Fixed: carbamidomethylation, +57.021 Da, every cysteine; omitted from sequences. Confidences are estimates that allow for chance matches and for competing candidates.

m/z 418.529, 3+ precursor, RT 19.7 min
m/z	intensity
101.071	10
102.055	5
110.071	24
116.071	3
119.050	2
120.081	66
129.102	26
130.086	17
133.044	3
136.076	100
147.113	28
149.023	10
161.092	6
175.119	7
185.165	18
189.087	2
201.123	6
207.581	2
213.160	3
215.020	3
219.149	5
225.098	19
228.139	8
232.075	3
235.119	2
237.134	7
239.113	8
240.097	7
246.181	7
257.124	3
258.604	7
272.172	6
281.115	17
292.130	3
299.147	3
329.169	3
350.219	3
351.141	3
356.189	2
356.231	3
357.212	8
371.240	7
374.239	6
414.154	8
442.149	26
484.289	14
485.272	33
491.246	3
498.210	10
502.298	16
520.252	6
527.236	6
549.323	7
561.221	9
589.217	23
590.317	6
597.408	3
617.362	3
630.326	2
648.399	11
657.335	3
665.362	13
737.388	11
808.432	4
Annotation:
ion	m/z
y1 +K	147.11
y2 +V	246.18
y3 +Q	374.24
y4 +Q	502.30
y5 +Y	665.36
b2 +SH	225.10
b4 +GC	442.15
b5 +F	589.22
y1-H2O	129.10
y1-NH3	130.09
y3-H2O	356.23
y3-NH3	357.21
y4-H2O	484.29
y4-NH3	485.27
a4	414.15
a5	561.22
internal-QQ	257.12
internal-YQ	292.13
imm(Q)	101.07
imm(H)	110.07
imm(F)	120.08
imm(C(cam))	133.04
imm(Y)	136.08
Hits:
1) SHGCFYQQVK, high, 99%
PTMs: only the fixed ones; Matched intensity: 67%; Bond coverage: 7 of 9; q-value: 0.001; Source protein: Alpha-2-macroglobulin (A2M, P01023); Organism: Homo sapiens; Precursor neutral mass: 1252.565 Da; Peptide ends: one end was not made by the enzyme

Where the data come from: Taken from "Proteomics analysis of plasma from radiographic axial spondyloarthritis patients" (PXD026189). The sample was prepared from Homo sapiens. Conditions of this sample: material: depleted plasma; time: baseline; treatment: none (pre-treatment); clinical group: axial spondyloarthritis, responder. Proteins were proteolysed with trypsin. The peptides were measured on Q Exactive HF.